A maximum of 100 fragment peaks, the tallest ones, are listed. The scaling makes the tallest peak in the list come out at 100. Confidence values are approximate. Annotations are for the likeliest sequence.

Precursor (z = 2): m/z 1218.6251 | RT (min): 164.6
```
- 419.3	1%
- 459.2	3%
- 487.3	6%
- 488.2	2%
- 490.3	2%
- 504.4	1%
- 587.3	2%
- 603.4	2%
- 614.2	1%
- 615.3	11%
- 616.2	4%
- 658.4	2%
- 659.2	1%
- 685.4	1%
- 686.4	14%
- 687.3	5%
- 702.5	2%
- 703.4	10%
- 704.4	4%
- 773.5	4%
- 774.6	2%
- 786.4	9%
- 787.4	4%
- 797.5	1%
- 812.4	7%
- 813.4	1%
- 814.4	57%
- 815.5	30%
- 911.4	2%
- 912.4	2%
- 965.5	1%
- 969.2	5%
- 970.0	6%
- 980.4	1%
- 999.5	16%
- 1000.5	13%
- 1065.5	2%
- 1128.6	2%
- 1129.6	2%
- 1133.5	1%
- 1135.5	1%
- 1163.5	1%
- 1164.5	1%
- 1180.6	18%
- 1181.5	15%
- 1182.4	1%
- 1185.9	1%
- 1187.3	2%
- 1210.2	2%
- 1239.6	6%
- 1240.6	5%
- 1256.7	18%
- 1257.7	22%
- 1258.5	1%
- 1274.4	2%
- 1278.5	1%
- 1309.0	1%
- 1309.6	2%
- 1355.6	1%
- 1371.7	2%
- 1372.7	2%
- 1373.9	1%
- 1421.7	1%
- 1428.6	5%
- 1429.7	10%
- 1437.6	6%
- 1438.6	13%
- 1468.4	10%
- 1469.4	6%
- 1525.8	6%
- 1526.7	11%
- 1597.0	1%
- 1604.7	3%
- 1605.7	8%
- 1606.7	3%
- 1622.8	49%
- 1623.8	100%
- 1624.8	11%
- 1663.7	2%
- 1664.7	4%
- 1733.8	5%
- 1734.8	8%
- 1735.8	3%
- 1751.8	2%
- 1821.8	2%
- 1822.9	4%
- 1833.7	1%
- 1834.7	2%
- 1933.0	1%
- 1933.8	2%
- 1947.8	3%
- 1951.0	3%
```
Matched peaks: 490.3: y4 | 603.4: y5 +L | 702.5: y6 +V | 773.5: y7 +A | 999.5: y9 +PE | 1128.6: y10 +E | 1256.7: y11 +Q | 1428.6: y13 +GD | 1525.8: y14 +P | 1622.8: y15 +P | 812.4: y15++ | 487.3: b3 +[TMT6plex]-AGE | 615.3: b4 +Q | 686.4: b5 +A | 814.4: b6 +Q | 1180.6: b10 | 1437.6: b12 +QE | 1734.8: b15 +PEA | 1239.6: y11-NH3 | 1604.7: y15-H2O | 1605.7: y15-NH3 | 1733.8: y16-NH3 | 459.2: a3 | 786.4: a6 | 488.2: b3 isotope | 616.2: b4 isotope | 687.3: b5 isotope | 774.6: y7 isotope | 815.5: b6 isotope | 1000.5: y9 isotope | 1129.6: y10 isotope | 1181.5: b10 isotope | 1240.6: y11-NH3 isotope | 1606.7: y15-NH3 isotope | 1735.8: b15 isotope
Likeliest peptide: [TMT6plex]-AGEQAQPPGDQEPEAVLAMLR (99%)
Chemical formula: C101[13C]4H171N28[15N]O35S; Calculated monoisotopic mass: 2435.2318 Da; Intensity explained: 55%; Measured neutral mass: 2435.236 Da; Stretches of unproven order: A1-E3, G9-D10, P13-E14, A18-R21

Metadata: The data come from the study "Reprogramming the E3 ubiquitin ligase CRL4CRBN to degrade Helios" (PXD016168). Sample source (organism): Homo sapiens. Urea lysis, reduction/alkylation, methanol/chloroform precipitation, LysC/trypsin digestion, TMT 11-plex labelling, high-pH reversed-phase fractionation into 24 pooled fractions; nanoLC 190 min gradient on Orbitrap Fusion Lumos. Experimental condition: run type: fraction series; strain: Jurkat; material: cells; health: T-cell acute lymphoblastic leukemia cell line; time: 4 hours; tmt channels: vehicle (DMSO) x3, ALV1 1 µM, ALV2 1 µM; fraction: 5. Proteins were proteolysed with trypsin. Fragmentation: CID; instrument: Orbitrap Fusion Lumos. Low-resolution MS/MS; allow 0.5 m/z on fragment masses.